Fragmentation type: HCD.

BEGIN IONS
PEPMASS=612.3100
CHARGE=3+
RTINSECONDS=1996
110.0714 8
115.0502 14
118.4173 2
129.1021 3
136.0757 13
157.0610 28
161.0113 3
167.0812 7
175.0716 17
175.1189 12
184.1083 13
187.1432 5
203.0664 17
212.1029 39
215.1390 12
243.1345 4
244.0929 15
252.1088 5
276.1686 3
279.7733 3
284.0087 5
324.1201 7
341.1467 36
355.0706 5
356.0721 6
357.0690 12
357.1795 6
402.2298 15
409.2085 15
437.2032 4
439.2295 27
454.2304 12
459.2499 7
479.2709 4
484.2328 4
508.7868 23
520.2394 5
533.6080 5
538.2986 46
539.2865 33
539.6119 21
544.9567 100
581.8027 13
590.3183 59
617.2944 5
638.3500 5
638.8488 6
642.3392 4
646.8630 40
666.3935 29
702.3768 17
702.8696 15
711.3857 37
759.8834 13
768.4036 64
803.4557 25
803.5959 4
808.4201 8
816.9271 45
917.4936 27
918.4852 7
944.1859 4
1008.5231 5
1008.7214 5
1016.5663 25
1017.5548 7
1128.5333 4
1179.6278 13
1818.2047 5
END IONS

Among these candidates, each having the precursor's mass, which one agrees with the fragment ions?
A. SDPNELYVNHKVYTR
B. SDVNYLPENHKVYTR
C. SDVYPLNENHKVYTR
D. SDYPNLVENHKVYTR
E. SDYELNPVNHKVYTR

The peptide is SDPNELYVNHKVYTR (A). Matched fragment ions of the b and y series: 18 for A, 11 for B, 11 for C, 11 for D and 13 for E.

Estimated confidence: 0.99
Annotated peaks:
110.0714,imm. H
136.0757,imm. Y
175.0716,a2
175.1189,y1
184.1083,PN-CO internal
203.0664,b2
212.1029,PN internal
215.1390,EL-CO internal
243.1345,EL internal
244.0929,NE internal
252.1088,NH internal
276.1686,y2
341.1467,PNE internal
357.1795,NEL internal
402.2298,y6++
439.2295,y3
454.2304,PNEL internal
459.2499,y7++
479.2709,VNHK internal
508.7868,y8++
520.2394,NELY internal
538.2986,y4
544.9567,y13+++
581.8027,y9-NH3++
590.3183,y9++
617.2944,PNELY internal
638.3500,y10-NH3++
638.8488,y10-NH3++ 13C
646.8630,y10++
666.3935,y5
702.3768,y11-H2O++
702.8696,y11-NH3++
711.3857,y11++
759.8834,y12-NH3++
768.4036,y12++
803.4557,y6
808.4201,y13-NH3++
816.9271,y13++
917.4936,y7
1016.5663,y8
1179.6278,y9